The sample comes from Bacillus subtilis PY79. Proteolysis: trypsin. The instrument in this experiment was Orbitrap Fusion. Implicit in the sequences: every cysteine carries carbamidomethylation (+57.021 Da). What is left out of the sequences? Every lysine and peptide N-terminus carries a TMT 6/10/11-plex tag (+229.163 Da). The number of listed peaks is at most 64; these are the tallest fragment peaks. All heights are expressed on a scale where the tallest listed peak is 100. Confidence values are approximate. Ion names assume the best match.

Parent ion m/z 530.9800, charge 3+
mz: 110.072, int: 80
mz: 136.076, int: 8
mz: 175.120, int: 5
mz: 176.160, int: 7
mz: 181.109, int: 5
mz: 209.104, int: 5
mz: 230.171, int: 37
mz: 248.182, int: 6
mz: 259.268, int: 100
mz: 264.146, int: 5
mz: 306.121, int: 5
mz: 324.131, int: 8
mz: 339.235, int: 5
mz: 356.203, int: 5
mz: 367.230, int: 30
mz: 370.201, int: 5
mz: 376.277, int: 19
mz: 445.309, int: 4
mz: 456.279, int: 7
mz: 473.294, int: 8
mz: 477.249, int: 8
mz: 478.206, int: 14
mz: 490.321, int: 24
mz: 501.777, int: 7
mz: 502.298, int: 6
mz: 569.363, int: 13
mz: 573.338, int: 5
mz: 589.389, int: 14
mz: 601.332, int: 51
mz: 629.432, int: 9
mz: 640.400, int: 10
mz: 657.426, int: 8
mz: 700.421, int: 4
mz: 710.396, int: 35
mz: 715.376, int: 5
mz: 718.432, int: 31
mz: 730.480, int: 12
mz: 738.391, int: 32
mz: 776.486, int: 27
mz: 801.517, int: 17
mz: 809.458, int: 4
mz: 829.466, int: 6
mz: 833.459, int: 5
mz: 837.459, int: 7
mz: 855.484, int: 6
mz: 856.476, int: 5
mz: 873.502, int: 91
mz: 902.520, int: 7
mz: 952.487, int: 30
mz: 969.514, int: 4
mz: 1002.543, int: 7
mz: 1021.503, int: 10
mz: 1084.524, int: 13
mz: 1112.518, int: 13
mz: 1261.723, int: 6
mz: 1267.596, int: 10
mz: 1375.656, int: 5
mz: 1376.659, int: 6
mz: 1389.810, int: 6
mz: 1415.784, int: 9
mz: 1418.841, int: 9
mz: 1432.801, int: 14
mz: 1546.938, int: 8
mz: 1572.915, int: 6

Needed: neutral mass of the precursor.
1589.918 Da, found by subtracting 1.00728 from the m/z and multiplying the difference by 3.

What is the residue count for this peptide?
10 amino acid residues.

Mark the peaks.
376.277 = y1 +K, 490.321 = y2 +N, 589.389 = y3 +V, 718.432 = y4 +E, 833.459 = y5 +N(deam), 657.426 = b4, 873.502 = b6 +TN(deam), 1002.543 = b7 +E, 501.777 = b7²⁺, 700.421 = y4-H2O, 456.279 = b2-NH3, 569.363 = b3-NH3, 640.400 = b4-NH3, 855.484 = b6-H2O, 856.476 = b6-NH3, 445.309 = a2, 629.432 = a4, 230.171 = whole tag

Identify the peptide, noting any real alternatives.
RSLATN(deam)EVNK
P(correct): 0.99
Close rivals: -